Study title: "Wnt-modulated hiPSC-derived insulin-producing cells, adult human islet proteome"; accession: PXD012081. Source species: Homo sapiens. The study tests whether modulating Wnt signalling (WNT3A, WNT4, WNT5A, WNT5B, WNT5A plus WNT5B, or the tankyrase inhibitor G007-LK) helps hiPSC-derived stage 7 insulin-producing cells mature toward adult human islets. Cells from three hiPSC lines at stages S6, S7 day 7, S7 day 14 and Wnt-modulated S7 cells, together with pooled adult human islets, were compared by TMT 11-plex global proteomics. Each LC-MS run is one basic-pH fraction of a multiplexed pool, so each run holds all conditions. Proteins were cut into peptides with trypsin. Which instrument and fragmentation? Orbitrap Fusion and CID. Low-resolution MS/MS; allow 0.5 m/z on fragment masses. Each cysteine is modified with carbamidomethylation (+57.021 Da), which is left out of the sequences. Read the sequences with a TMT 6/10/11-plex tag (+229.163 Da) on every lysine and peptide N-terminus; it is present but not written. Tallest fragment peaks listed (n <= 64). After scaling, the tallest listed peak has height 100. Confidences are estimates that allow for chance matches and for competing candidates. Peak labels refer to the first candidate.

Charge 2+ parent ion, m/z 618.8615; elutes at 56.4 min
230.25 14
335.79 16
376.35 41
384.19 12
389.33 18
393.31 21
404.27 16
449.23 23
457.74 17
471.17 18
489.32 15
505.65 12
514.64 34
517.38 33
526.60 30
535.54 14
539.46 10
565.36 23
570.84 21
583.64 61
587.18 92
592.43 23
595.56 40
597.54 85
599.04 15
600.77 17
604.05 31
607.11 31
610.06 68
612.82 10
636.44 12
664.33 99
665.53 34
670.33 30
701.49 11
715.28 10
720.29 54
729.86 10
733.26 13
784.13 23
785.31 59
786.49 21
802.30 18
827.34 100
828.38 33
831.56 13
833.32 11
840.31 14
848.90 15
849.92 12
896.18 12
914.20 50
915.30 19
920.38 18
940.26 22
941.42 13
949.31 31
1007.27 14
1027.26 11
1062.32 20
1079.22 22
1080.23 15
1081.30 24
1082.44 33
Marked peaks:
720.29  y6
833.32  y7
920.38  y8
404.27  b2
517.38  b3
701.49  b5
802.30  b6
949.31  b7
1062.32  b8
376.35  a2
489.32  a3
610.06  parent-H2O²⁺
Candidates, best first:
* SSLPSTFIR 0.99
Precursor mass error: +0.6 ppm | Explained intensity: 19% | Bond coverage: 7 of 8 | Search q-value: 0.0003 | Source protein: Sal-like protein 4 (SALL4, Q9UJQ4) | Residues: 823-831 | Protein's organism: Homo sapiens | Order not fixed by the main ion series: P4-S5